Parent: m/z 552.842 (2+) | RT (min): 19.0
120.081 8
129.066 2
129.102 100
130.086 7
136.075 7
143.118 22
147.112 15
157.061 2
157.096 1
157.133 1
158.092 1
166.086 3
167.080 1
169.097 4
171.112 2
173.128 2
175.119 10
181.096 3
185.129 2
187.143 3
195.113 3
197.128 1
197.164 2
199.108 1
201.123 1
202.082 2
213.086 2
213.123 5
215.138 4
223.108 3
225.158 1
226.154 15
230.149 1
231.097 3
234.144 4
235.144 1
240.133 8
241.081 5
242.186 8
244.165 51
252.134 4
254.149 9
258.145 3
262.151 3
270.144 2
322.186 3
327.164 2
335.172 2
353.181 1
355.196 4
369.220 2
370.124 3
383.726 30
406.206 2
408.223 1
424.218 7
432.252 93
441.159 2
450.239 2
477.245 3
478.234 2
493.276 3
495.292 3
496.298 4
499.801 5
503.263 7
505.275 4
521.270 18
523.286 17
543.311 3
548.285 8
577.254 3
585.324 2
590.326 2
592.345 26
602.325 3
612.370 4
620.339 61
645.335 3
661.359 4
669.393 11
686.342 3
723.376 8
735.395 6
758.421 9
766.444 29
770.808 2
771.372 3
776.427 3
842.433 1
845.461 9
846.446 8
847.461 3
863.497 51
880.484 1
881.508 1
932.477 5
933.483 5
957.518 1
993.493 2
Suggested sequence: IKPPGPTAVPK
How sure: 0.99
Modifications: none
Matched intensity: 56%
Taxon: Homo sapiens
Precursor neutral mass: 1103.669 Da
Fragment ions:
* 147.112 = y1
* 244.165 = y2
* 612.370 = y6
* 669.393 = y7
* 766.444 = y8
* 383.726 = y8++
* 863.497 = y9
* 432.252 = y9++
* 496.298 = y10++
* 242.186 = b2
* 129.102 = y1-H2O
* 130.086 = y1-NH3
* 226.154 = y2-H2O
* 225.158 = b2-NH3
* 252.134 = int PPG
* 270.144 = int PTA
* 327.164 = int GPTA
* 353.181 = int PGPT
* 424.218 = int PGPTA
* 521.270 = int PPGPTA
* 523.286 = int PGPTAV

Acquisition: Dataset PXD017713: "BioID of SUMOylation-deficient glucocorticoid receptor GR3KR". Derived from Homo sapiens. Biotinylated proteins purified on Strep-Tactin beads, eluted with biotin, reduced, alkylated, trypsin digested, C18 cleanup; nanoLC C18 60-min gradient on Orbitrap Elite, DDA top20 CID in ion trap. Sample details: strain: Flp-In 293 T-REx; material: cells; genotype: BirA*-GR3KR SUMOylation-deficient glucocorticoid receptor (K277,293,703R), tetracycline-inducible; treatment: dexamethasone; time: 6 h; extract: Strep-Tactin biotin pull-down. Digestion: trypsin. Mass spectrometer: LTQ Orbitrap Elite. Fragmentation method: HCD.